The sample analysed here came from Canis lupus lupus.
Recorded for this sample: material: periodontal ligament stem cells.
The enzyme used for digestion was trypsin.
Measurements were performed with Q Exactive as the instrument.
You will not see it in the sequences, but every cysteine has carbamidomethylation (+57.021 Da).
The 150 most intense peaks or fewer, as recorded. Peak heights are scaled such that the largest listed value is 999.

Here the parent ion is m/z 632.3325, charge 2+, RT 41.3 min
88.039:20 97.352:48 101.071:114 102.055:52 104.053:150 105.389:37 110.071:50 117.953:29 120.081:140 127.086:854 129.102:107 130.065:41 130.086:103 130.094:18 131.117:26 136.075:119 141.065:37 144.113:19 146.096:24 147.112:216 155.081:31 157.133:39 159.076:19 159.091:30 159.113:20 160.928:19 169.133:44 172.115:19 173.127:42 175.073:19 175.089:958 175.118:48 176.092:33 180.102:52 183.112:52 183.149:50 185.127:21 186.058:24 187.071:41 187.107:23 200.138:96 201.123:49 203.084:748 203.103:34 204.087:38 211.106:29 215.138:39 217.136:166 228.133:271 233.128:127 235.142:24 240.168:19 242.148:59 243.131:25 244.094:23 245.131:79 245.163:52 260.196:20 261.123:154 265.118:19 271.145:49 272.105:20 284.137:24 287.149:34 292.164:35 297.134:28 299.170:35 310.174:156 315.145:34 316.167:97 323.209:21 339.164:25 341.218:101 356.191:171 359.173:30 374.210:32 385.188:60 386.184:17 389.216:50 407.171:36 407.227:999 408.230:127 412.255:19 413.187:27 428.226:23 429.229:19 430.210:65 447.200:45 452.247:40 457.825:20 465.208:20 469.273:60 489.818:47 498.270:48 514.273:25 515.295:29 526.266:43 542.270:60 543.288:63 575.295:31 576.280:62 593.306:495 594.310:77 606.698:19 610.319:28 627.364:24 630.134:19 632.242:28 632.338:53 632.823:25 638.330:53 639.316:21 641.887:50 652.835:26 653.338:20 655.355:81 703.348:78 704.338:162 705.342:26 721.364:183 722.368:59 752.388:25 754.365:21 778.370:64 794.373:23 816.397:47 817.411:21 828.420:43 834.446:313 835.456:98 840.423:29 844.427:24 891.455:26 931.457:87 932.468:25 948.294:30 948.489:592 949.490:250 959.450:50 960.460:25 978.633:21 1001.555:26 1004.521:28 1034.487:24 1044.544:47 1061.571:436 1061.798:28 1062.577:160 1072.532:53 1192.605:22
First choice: AMLNLQWPYK (99%)
Mods: none
Elemental formula: C60H90N14O14S
Mass error: +1.8 ppm
Matched intensity: 69%
Residues whose order the peaks leave open: none
Matched peaks: 101.071 Q immonium; 104.053 M immonium; 129.102 y1-H2O; 130.086 y1-NH3; 136.075 Y immonium; 147.112 y1; 159.091 W immonium; 175.089 a2; 176.092 a2 isotope; 200.138 internal LN-CO; 203.084 b2; 204.087 b2 isotope; 217.136 internal ML-CO; 228.133 internal LN; 233.128 internal PY-CO; 242.148 internal LQ; 245.131 internal ML; 261.123 internal PY; 284.137 internal WP; 287.149 internal QW-CO; 292.164 y2-H2O; 310.174 y2; 315.145 internal QW; 316.167 b3; 341.218 internal LNL; 356.191 internal NLQ; 359.173 internal MLN; 389.216 y3-H2O; 407.227 y3; 408.230 y3 isotope; 413.187 b4-NH3; 428.226 internal LQW; 430.210 b4; 447.200 internal WPY; 469.273 internal LNLQ; 515.295 a5; 526.266 b5-NH3; 542.270 internal NLQW; 543.288 b5; 575.295 y4-H2O; 576.280 y4-NH3; 593.306 y4; 594.310 y4 isotope; 704.338 y5-NH3; 705.342 y5-NH3 isotope; 721.364 y5; 722.368 y5 isotope; 834.446 y6; 835.456 y6 isotope; 931.457 y7-NH3; 932.468 y7-NH3 isotope; 948.489 y7; 949.490 y7 isotope; 1044.544 y8-NH3; 1061.571 y8; 1062.577 y8 isotope; 1192.605 y9